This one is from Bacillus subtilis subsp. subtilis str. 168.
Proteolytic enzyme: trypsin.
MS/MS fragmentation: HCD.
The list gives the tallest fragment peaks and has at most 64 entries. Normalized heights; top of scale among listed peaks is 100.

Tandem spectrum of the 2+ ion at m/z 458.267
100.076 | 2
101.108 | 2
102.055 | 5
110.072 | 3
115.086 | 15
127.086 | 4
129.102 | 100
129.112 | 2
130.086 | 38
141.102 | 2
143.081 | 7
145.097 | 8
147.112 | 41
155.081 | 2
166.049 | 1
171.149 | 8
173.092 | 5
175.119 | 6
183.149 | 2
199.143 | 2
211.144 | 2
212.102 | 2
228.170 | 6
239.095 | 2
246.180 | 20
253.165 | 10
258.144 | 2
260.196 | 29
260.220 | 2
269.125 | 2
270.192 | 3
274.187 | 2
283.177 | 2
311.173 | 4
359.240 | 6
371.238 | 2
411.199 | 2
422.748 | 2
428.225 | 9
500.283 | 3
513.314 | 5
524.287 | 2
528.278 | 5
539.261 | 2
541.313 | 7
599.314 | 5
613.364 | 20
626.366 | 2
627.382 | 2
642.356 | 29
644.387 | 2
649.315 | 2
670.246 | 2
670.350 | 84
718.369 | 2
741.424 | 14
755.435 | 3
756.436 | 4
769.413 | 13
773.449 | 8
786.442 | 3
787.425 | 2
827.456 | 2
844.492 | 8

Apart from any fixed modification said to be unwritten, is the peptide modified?
No, nothing to report.

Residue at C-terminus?
Lysine, K.

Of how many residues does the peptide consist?
Length: 8 residues.

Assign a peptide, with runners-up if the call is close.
{"AAERLEVK": 0.99}

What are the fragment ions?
{"101.108": "imm. K", "102.055": "imm. E", "115.086": "a2", "129.102": "y1-H2O", "129.112": "imm. R", "130.086": "y1-NH3", "143.081": "b2", "147.112": "y1", "228.170": "y2-H2O", "246.180": "y2", "270.192": "internal RL", "411.199": "b4-NH3", "422.748": "y7++", "428.225": "b4", "513.314": "a5", "524.287": "b5-NH3", "528.278": "internal ERLE", "541.313": "b5", "627.382": "y5-NH3", "642.356": "a6", "670.350": "b6", "741.424": "a7", "755.435": "y6-H2O", "769.413": "b7", "773.449": "y6", "827.456": "y7-NH3", "844.492": "y7"}

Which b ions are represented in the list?
b2, b4, b5, b6 and b7.